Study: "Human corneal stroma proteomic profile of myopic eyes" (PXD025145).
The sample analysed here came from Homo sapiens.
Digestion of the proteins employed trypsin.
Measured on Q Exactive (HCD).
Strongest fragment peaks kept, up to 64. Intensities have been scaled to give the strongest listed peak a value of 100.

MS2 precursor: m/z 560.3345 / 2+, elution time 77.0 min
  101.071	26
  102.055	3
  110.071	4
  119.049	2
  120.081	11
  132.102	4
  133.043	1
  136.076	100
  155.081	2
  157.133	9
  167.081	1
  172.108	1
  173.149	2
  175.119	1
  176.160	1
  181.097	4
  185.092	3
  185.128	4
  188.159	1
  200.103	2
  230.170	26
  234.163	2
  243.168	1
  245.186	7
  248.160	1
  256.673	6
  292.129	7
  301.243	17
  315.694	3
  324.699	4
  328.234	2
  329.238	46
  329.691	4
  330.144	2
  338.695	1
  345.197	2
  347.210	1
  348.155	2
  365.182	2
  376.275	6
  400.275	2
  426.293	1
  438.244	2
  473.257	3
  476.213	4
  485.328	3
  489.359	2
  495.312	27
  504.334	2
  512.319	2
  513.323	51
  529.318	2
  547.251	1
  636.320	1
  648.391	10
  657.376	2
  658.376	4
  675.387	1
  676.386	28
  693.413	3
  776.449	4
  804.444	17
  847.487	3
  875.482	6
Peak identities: 101.071 [immonium Q], 132.102 [y1], 136.076 [immonium Y], 157.133 [int. AL-28], 167.081 [int. PS-18], 172.108 [int. QA-28], 185.092 [int. PS], 185.128 [int. AL], 200.103 [int. QA], 230.170 [tag ion], 245.186 [y2], 292.129 [int. YQ], 301.243 [a1], 329.238 [b1], 330.144 [int. PSY-18], 348.155 [int. PSY], 426.293 [b2], 476.213 [int. PSYQ], 485.328 [a3], 495.312 [b3-18], 513.323 [b3], 547.251 [int. PSYQA], 648.391 [a4], 658.376 [b4-18], 676.386 [b4], 776.449 [a5], 804.444 [b5], 847.487 [a6], 875.482 [b6]
Putative peptide: [+229.1629]-VPSYQALL (confident, 99%)
Molecular formula: C50[13C]4H87N10[15N]O14
Bonds covered: 7 of 7
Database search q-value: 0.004
Protein: Collagen alpha-1(VI) chain (COL6A1, P12109)
Position in protein: 1006-1013
Precursor neutral mass: 1118.654 Da